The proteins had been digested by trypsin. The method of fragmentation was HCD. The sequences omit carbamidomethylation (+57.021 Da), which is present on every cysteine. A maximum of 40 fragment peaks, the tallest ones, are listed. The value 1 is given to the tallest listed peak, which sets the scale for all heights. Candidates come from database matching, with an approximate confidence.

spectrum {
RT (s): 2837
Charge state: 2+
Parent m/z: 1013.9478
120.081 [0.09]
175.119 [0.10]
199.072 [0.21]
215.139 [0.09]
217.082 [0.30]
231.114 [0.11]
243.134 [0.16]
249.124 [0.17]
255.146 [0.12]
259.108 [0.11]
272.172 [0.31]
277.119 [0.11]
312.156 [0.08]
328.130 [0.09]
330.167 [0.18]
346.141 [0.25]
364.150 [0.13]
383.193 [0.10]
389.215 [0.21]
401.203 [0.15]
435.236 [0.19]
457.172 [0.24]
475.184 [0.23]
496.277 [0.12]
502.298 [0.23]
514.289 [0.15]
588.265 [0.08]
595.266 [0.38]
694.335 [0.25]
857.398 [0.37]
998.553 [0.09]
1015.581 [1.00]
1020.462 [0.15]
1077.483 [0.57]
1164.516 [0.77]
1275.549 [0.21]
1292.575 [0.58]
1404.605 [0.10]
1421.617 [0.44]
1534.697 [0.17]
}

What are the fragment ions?
175.12: y(1) +R, 272.17: y(2) +P, 435.24: y(3) +Y, 595.27: y(4) +C, 694.34: y(5) +V, 857.40: y(6) +Y, 1020.46: y(7) +Y, 1077.48: y(8) +G, 1164.52: y(9) +S, 1292.58: y(10) +Q, 1421.62: y(11) +E, 1534.70: y(12) +L, 277.12: b(2) +EF, 364.15: b(3) +S, 255.15: y(2)-NH3, 1275.55: y(10)-NH3, 259.11: b(2)-H2O, 346.14: b(3)-H2O, 475.18: b(4)-H2O, 588.27: b(5)-H2O, 249.12: a(2), 199.07: SE-H2O internal, 215.14: EL-CO internal, 217.08: SE internal, 243.13: EL internal, 312.16: SEL-H2O internal, 330.17: SEL internal, 120.08: F immonium

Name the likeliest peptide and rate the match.
1. EFSELEQSGYYVCYPR: 0.99

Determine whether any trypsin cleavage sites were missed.
Zero.

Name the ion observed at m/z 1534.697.
The ion observed at m/z 1534.697 is y(12). It represents the last 12 residues (LEQSGYYVCYPR), charge 1+.